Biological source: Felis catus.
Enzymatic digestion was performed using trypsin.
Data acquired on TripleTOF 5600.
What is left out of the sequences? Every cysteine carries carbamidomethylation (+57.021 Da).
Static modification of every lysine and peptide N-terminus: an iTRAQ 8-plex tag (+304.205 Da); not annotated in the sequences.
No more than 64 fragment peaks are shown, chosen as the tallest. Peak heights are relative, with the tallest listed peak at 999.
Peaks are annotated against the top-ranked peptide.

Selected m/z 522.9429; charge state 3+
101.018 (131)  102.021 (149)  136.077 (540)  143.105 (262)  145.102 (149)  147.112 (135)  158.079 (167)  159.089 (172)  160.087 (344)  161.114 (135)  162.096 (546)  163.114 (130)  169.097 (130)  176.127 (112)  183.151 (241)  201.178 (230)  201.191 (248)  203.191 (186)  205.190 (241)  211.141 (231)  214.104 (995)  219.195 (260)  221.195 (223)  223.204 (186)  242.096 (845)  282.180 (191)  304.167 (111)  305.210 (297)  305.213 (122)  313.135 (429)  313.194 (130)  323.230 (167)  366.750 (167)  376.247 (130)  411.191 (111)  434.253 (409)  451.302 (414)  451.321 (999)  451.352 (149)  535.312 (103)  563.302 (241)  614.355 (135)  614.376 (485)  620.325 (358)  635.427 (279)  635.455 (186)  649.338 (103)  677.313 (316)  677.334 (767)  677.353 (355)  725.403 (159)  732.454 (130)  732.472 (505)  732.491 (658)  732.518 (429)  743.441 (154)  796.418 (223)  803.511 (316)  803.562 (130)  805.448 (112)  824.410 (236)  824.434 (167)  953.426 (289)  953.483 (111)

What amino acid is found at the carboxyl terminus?
K, lysine.

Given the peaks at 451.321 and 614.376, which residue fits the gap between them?
The difference is 163.055, which corresponds to tyrosine (Y), residue mass 163.063.

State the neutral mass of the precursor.
Using (m/z − 1.00728) × 3, the mass is 1565.807 Da.

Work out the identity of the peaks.
136.077 (Y immonium) | 305.213 (tag ion) | 434.253 (b1) | 451.321 (y1) | 535.312 (a2) | 563.302 (b2) | 614.376 (y2) | 620.325 (b3) | 677.334 (b4) | 725.403 (y3-H2O) | 796.418 (a5) | 824.410 (b5)

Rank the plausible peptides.
* EEGGFEYK (prob. 99%)

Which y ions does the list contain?
y1 and y2.

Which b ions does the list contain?
b1, b2, b3, b4 and b5.

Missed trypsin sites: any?
No missed sites.

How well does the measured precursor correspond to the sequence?
Against the calculated m/z of 522.9468, the error is -7.5 ppm.